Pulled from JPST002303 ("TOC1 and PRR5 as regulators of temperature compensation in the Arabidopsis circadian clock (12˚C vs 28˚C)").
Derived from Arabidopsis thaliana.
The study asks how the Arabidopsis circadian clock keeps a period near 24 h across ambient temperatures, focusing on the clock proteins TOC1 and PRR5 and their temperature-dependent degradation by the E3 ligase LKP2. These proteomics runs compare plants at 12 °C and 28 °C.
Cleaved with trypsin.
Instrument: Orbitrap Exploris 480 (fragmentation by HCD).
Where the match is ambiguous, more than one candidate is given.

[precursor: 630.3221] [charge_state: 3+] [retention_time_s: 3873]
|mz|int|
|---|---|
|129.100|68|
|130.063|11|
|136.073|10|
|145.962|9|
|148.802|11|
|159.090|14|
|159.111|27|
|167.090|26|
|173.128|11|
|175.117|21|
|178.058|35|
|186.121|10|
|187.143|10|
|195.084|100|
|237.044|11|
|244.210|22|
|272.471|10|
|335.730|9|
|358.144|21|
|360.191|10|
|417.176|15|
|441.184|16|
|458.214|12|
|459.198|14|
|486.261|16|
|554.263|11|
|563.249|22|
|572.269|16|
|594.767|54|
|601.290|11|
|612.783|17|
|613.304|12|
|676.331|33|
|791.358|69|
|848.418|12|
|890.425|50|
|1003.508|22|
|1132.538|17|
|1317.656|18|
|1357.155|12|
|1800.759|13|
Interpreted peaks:
  175.117 y1
  563.249 y4
  676.331 y5
  791.358 y6
  890.425 y7
  1003.508 y8
  1132.538 y9
  1317.656 y11
  195.084 b2
  358.144 b3
  572.269 b5
  441.184 b4-H2O
  554.263 b5-H2O
  167.090 a2
  136.073 imm. Y
Candidates:
* GHYTIGKEIVDLC[Carbamidomethyl]LDR (highly likely, 90%)
Mods: carbamidomethylation on C13 | Elemental formula: C82H133N23O26S | Error: -3.6 ppm | Explained intensity: 50% | Bond coverage: 10 of 15 | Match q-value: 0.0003 | Order not fixed by the main ion series: G1-H2, T4-I5, G6-K7, C13-D15